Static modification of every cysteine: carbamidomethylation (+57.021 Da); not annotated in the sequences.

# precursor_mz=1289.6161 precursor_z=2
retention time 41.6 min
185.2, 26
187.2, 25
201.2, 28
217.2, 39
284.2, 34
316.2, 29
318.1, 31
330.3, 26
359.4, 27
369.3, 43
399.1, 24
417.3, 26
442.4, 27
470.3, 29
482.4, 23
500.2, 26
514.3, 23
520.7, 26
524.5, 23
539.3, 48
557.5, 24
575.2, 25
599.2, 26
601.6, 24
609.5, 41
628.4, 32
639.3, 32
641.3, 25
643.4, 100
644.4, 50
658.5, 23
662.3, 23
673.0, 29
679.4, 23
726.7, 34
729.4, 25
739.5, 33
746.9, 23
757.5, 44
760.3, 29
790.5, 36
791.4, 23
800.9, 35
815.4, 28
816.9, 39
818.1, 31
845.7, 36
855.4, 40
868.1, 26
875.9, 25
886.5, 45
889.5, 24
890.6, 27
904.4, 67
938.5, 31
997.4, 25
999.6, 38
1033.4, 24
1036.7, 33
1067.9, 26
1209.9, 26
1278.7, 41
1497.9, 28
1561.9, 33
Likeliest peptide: TTDVTGSIELPEGIEM[+15.9949]VM[+15.9949]PGDNIK (90%)
PTMs: oxidation on M16 and oxidation on M18
Formula: C108H180N26O42S2
Theoretical neutral mass: 2577.2190 Da
Mass error: -0.5 ppm
Backbone bonds with an ion: 11 of 23
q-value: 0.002
Source protein: Elongation factor Tu (tuf, O31297)
Order taken from the database: T1-D3, T5-G6, I8-E9, P11-G13, I14-E15, P19-K24
Identified fragments: b2-18 (185.2) | b3 (318.1) | b4-18 (399.1) | b4 (417.3) | b5-18 (500.2) | b6-18 (557.5) | b6 (575.2) | y6 (643.4) | y6+i (644.4) | b7 (662.3) | b8-18 (757.5) | y7 (790.5) | y7+i (791.4) | b9-18 (886.5) | y8 (889.5) | b9 (904.4) | b10-18 (999.6) | y9 (1036.7) | y11 (1278.7) | y14 (1561.9)

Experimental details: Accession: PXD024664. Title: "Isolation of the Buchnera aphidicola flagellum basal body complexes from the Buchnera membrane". This one is from Buchnera aphidicola str. APS (Acyrthosiphon pisum). Sample details: strain: APS (symbiont of Acyrthosiphon pisum); material: Buchnera cells isolated from pea aphids; host: Acyrthosiphon pisum line LSR1, 4th instar. Enzyme: trypsin. Data acquired on Orbitrap Fusion. Low-resolution MS/MS; allow 0.5 m/z on fragment masses.